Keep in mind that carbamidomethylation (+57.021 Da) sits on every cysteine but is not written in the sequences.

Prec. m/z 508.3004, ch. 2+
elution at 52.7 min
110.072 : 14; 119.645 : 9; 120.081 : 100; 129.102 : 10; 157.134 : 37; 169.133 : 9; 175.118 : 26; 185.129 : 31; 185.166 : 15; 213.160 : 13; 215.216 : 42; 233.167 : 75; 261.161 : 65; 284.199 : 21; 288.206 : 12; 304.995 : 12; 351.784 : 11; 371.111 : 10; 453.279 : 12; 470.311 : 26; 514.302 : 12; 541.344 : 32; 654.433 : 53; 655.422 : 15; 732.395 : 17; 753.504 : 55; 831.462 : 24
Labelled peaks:
120.081,immonium F
157.134,a2+
175.118,y1+
185.129,b2+
284.199,b3+
288.206,y2+
514.302,y4+
732.395,y6+
831.462,y7+
Top hit: ALVAFPEIR
Match confidence: confident, 99%
Competing matches: none
Modifications: none
Elemental formula: C48H78N12O12
Calculated mass: 1014.5862 Da
Explained intensity: 37%
Cleavages seen: 5 of 8
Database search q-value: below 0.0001
Protein: Phenolphthiocerol/phthiocerol polyketide synthase subunit D (ppsD, P9WQE3)
Observed mass: 1014.586 Da

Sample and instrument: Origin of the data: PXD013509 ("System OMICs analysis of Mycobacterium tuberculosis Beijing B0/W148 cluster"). The material is from Mycobacterium tuberculosis. Sample details: material: cells; medium: Middlebrook 7H9 with OADC; extract: whole-cell lysate, in-gel trypsin digest. Cleaved with trypsin. The mass spectrometer used for acquisition was Q Exactive.